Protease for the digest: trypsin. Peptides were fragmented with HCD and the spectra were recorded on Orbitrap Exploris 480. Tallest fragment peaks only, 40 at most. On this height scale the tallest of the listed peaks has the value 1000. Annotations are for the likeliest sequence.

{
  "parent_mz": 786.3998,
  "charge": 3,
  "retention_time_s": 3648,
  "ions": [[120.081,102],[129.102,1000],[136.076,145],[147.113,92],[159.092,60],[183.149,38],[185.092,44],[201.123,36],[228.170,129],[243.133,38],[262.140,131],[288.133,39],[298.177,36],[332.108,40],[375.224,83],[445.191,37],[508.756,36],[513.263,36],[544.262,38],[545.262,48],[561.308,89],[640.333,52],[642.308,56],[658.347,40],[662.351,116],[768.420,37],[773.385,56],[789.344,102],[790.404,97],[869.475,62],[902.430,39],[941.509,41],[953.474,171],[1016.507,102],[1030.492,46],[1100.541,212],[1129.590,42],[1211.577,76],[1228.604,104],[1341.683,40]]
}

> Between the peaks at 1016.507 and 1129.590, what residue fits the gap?
The gap comes to 113.083. The residue that fits is leucine or isoleucine (L/I), residue mass 113.084.

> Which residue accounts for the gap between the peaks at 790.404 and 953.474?
The interval measures 163.070 and matches tyrosine (Y), residue mass 163.063.

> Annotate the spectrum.
147.11: y1; 262.14: y2; 375.22: y3; 561.31: y4; 662.35: y5; 790.40: y6; 953.47: y7; 1100.54: y8; 1228.60: y9; 1341.68: y10; 228.17: b2; 869.48: b8; 1016.51: b9; 508.76: b9++; 1129.59: b10; 129.10: y1-H2O; 773.39: y6-NH3; 1211.58: y9-NH3; 298.18: b6-NH3++; 185.09: int PS; 201.12: int SL; 288.13: int TW; 513.26: int PSLSQ; 642.31: int PSLSQE; 120.08: Imm-F; 136.08: Imm-Y; 159.09: Imm-W

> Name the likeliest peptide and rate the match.
VKPSLSQEM[+15.9949]IQFYQTWIDK (near certain)

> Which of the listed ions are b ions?
b2, b8, b9 and b10.

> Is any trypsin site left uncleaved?
No site was missed.

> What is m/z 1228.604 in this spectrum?
The ion y9 accounts for m/z 1228.604: the last 9 residues (QFYQTWIDK), charge 1+.

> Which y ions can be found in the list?
y1, y2, y3, y4, y5, y6, y7, y8, y9 and y10.